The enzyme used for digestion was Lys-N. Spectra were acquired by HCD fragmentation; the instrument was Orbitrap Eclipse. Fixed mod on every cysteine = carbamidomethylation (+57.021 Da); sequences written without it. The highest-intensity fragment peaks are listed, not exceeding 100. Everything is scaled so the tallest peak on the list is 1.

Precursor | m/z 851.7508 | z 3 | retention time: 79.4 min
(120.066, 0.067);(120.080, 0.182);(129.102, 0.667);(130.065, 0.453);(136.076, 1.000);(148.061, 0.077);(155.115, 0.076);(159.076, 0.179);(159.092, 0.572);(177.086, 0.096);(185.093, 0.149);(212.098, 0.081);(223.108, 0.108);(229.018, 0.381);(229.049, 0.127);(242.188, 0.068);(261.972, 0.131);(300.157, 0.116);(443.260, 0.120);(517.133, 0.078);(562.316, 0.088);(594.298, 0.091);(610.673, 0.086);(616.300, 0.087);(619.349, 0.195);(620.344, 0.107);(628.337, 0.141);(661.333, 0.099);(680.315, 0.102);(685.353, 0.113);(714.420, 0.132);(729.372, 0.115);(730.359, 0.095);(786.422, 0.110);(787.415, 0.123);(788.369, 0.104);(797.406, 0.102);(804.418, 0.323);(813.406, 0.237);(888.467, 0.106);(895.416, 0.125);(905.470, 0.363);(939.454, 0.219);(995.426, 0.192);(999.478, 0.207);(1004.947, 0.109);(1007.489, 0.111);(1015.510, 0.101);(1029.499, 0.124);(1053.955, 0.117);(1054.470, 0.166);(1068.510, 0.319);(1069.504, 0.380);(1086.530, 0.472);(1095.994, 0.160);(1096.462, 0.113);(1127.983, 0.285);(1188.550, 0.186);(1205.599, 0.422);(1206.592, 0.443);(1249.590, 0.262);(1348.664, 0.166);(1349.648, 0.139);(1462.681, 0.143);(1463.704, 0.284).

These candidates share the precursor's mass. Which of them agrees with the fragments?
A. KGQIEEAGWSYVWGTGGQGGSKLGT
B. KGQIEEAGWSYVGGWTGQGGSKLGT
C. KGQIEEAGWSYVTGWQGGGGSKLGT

B.

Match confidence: 99%
Peak assignments:
- y1, 120.066
- imm(Y), 136.076
- y2-H2O, 159.076
- imm(W), 159.092
- y2, 177.086
- internal KL, 242.188
- y6, 562.316
- y13-H2O++, 594.298
- b11-H2O++, 616.300
- y7, 619.349
- b6, 685.353
- y8-NH3, 730.359
- y9-H2O, 786.422
- y9, 804.418
- b8, 813.406
- b17-NH3++, 895.416
- y10, 905.470
- b9, 999.478
- b21++, 1068.510
- b10-NH3, 1069.504
- b10, 1086.530
- y13-NH3, 1188.550
- y13, 1205.599
- y13 iso1, 1206.592
- b11, 1249.590
- b12, 1348.664
- b14, 1462.681